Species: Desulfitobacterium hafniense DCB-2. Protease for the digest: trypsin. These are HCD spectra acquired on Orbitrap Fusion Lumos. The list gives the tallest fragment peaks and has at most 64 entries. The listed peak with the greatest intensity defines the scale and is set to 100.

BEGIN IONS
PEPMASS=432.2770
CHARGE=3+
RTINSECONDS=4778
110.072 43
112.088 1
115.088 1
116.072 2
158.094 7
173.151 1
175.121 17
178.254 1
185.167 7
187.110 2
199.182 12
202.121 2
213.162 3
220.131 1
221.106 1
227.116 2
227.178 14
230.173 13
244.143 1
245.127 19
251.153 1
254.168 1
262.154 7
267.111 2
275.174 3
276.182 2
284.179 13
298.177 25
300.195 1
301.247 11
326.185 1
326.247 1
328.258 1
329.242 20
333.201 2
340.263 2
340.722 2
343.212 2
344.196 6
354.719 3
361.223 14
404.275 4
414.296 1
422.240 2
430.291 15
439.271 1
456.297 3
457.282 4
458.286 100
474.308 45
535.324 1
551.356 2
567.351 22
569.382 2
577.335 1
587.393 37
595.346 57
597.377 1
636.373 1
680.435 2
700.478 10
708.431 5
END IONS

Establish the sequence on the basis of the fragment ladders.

The precursor appears at m/z 432.2770 with charge 3+; its neutral mass is 1293.809 Da.

The y series is read from the C-terminus and starts from water plus a proton (19.018):
y1 175.121: +156.103 = R
y2 262.154: +87.033 = S
y3 361.223: +99.069 = V
y4 474.308: +113.085 = L/I
y5 587.393: +113.085 = L/I
y6 700.478: +113.085 = L/I
Intact peptide (MH+) less the final y ion: 594.34 = residues not identified by this step

b ladder as read from the N-terminus, with a proton (1.007) as the base:
b1 329.242: +328.235 = V with the terminal +229.16
b2 458.286: +129.044 = E
b3 595.346: +137.060 = H
b4 708.431: +113.085 = L/I

The matching sequence is (+229.16)-VEHLILVSR, which has a calculated mass of 1293.797 Da. The ladders do not distinguish L from I.

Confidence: 99%
Peak labels: y1 = 175.121; y2 = 262.154; y3 = 361.223; y4 = 474.308; y5 = 587.393; y6 = 700.478; b1 = 329.242; b2 = 458.286; b3 = 595.346; b3++ = 298.177; b4 = 708.431; b4++ = 354.719; y1-NH3 = 158.094; y2-H2O = 244.143; y2-NH3 = 245.127; y3-H2O = 343.212; y3-NH3 = 344.196; y4-H2O = 456.297; y4-NH3 = 457.282; y5-H2O = 569.382; b3-H2O = 577.335; a1 = 301.247; a2 = 430.291; a3 = 567.351; a4 = 680.435; int(LV-CO) = 185.167; int(VS) = 187.110; int(LI-CO) = 199.182; int(LV) = 213.162; int(LI) = 227.178; int(HL) = 251.153; int(EH) = 267.111; int(LVS) = 300.195; int(ILV) = 326.247; int(LIL) = 340.263; H immonium = 110.072; R-NH3 immonium = 112.088; intact tag = 230.173